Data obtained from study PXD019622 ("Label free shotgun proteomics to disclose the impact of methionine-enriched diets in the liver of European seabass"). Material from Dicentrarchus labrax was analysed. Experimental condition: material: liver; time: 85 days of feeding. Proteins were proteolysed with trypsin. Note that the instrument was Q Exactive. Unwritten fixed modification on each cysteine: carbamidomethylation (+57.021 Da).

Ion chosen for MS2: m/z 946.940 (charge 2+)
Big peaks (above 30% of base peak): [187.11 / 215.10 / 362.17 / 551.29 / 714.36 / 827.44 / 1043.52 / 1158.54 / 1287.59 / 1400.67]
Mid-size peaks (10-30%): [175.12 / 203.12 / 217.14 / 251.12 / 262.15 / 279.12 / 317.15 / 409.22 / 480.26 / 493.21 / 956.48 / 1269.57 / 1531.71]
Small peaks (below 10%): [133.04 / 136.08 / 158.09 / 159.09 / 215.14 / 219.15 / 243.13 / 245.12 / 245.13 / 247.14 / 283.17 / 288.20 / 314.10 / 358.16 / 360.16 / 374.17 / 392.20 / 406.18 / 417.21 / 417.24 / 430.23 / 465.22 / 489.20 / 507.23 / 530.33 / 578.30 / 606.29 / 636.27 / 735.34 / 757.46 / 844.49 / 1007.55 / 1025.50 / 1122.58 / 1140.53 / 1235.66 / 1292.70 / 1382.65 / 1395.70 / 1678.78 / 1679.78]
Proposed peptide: DVFMLEDSELYAAFSR 0.99
PTMs: none | Formula: C85H125N19O28S | Calculated monoisotopic mass: 1891.8662 Da | Bond coverage: 14 of 15 | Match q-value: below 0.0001 | Observed mass: 1891.865 Da
Marked peaks:
362.17	b3+
1287.59	y11+
1158.54	y10+
215.10	b2+
1400.67	y12+
1043.52	y9+
714.36	y6+
187.11	a2+
551.29	y5+
827.44	y7+
480.26	y4+
493.21	b4+
409.22	y3+
251.12	internal FM-CO
279.12	internal FM
175.12	y1+
1531.71	y13+
956.48	y8+
262.15	y2+
1269.57	y11-H2O+
217.14	internal ML-CO
136.08	immonium Y
392.20	y3-NH3+
243.13	internal LE
606.29	b5+
358.16	internal LED
1679.78	y14+ isotope
578.30	a5+
158.09	y1-NH3+
215.14	internal LE-CO
1140.53	y10-H2O+
1678.78	y14+
1382.65	y12-H2O+
465.22	a4+
247.14	internal VF
245.12	y2-NH3+
735.34	b6+
374.17	internal MLE
489.20	internal MLED
245.13	internal ML
1025.50	y9-H2O+
219.15	internal VF-CO